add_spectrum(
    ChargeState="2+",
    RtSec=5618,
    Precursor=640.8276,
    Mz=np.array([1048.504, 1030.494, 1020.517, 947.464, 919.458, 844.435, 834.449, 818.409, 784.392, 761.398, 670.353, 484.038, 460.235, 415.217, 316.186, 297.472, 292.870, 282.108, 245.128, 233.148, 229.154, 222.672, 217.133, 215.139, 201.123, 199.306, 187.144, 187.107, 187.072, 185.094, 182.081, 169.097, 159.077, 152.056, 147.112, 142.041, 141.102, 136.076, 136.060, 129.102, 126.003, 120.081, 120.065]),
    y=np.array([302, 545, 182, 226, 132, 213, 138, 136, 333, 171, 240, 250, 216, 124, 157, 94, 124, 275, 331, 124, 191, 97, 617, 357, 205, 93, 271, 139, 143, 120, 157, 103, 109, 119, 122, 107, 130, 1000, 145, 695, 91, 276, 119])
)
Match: ADLRVDGGYTLT
How sure: secure, 99%
PTMs: none
Molecular formula: C55H89N15O20
Monoisotopic mass: 1279.6408 Da
Mass error: -0.1 ppm
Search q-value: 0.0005
Termini: one end was not made by the enzyme
Stretches of unproven order: A1-D2, L3-D6
Identified fragments: y1 (120.065), y2 (233.148), b2 (187.072), b6 (670.353), b8 (784.392), b9 (947.464), b10 (1048.504), y2-H2O (215.139), y3-H2O (316.186), b10-H2O (1030.494), a2 (159.077), a9 (919.458), immonium Y (136.076)

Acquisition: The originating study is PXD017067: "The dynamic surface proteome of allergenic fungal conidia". The study profiles surface-exposed and secreted proteins of allergenic fungal conidia by trypsin shaving, comparing the Aspergillus fumigatus surface proteome across growth temperatures and germination stages, and extends the comparison to Alternaria alternata, Penicillium rubens and Cladosporium herbarum. The sample: strain: CEA10; material: resting conidia. Protein cleavage by trypsin. Spectra were acquired on Q Exactive.